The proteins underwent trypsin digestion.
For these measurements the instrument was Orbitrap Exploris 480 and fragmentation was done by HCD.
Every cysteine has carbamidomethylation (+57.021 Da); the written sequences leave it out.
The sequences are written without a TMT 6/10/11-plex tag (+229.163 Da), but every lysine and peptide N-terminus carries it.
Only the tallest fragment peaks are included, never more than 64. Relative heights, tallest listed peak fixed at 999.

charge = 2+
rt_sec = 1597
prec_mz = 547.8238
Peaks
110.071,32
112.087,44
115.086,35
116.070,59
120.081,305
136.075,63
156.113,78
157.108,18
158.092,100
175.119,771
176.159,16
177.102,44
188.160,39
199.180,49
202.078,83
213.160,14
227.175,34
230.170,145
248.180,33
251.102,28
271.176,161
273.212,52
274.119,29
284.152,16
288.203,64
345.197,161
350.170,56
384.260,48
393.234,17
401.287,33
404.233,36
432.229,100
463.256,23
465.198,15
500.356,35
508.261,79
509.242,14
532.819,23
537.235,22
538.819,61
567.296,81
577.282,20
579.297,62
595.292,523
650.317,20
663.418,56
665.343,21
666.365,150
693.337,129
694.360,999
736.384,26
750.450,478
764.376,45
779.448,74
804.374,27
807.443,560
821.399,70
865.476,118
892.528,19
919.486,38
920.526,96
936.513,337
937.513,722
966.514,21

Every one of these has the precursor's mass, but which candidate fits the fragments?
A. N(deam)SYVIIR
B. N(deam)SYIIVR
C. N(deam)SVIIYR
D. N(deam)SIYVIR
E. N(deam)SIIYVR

The peptide is N(deam)SYVIIR (A). Matched b and y ions: 12 for A, 8 for B, 6 for C, 8 for D and 6 for E.

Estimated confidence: 99%
Peak labels:
175.119  y1
288.203  y2
401.287  y3
500.356  y4
663.418  y5
750.450  y6
345.197  b1
432.229  b2
595.292  b3
694.360  b4
807.443  b5
920.526  b6
157.108  y1-18
158.092  y1-17
271.176  y2-17
384.260  y3-17
577.282  b3-18
404.233  a2
567.296  a3
666.365  a4
779.448  a5
892.528  a6
538.819  precursor-18^2+
199.180  int. II-28
213.160  int. VI
227.175  int. II
251.102  int. SY
350.170  int. SYV
463.256  int. SYVI
112.087  Imm-R-17
136.075  Imm-Y
230.170  whole tag